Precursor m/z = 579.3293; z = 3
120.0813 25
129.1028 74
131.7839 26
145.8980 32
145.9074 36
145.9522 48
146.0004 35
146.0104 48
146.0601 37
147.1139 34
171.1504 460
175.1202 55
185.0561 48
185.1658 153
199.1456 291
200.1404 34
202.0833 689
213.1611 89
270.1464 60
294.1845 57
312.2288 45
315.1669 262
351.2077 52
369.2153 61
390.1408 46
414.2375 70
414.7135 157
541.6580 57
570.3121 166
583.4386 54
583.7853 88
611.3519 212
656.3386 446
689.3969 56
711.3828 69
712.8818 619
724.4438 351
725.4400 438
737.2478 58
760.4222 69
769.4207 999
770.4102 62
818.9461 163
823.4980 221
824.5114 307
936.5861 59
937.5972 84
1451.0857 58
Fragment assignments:
769.42,y15^2
202.08,internal SN
712.88,y14^2
171.15,a2
656.34,y13^2
199.15,b2
315.17,internal SNL
818.95,y16^2
185.17,internal VL-CO
213.16,internal VL
760.42,y15-H2O^2
689.40,y6
175.12,y1
312.23,b3
Possible identities:
1) VVLIGDSGVGKSNLLSR and a sodium ion in place of a proton (+21.982 Da), position not fixed by the fragments (0.40)
2) anything else (0.60)

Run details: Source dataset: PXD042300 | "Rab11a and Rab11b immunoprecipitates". This sample is of Homo sapiens origin. Recorded for this sample: strain: HEK293T; material: cell lysate immunoprecipitate; genotype: transient overexpression of 3xFLAG-RAB11B; treatment: pull-down bait: FLAG-RAB11B; extract: anti-FLAG M2 immunoprecipitate, SDS-PAGE in-gel trypsin digest. Peptides were generated by digestion with trypsin. Acquisition: HCD on Q Exactive HF.